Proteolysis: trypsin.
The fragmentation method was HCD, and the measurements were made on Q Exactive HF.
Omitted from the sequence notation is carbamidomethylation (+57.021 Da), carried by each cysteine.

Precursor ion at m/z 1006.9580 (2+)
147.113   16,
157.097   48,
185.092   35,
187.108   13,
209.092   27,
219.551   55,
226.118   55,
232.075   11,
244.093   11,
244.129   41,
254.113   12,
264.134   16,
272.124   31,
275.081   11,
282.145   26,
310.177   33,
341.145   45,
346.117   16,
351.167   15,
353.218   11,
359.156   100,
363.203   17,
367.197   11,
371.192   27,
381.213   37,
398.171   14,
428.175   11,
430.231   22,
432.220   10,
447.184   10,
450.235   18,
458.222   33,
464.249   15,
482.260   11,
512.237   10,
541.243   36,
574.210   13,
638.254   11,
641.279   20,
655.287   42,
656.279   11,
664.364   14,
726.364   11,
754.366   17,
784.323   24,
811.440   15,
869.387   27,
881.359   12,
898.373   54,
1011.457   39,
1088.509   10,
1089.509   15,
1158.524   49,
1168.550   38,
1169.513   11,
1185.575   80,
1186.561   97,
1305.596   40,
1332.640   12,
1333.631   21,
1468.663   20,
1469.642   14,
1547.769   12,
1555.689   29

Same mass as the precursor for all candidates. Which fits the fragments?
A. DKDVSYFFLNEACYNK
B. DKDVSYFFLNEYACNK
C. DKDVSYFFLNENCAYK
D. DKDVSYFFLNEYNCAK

C, i.e. DKDVSYFFLNENCAYK.

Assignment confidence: confident
Fragment ions:
* 147.11 = y1
* 310.18 = y2
* 381.21 = y3
* 541.24 = y4
* 655.29 = y5
* 784.32 = y6
* 898.37 = y7
* 1011.46 = y8
* 1158.52 = y9
* 1305.60 = y10
* 1468.66 = y11
* 1555.69 = y12
* 244.13 = b2
* 359.16 = b3
* 458.22 = b4
* 363.20 = y3-18
* 638.25 = y5-17
* 226.12 = b2-18
* 341.15 = b3-18
* 430.23 = a4
* 187.11 = VS internal
* 232.08 = CA internal
* 244.09 = NE internal
* 275.08 = NC internal
* 346.12 = NCA internal
* 398.17 = SYF internal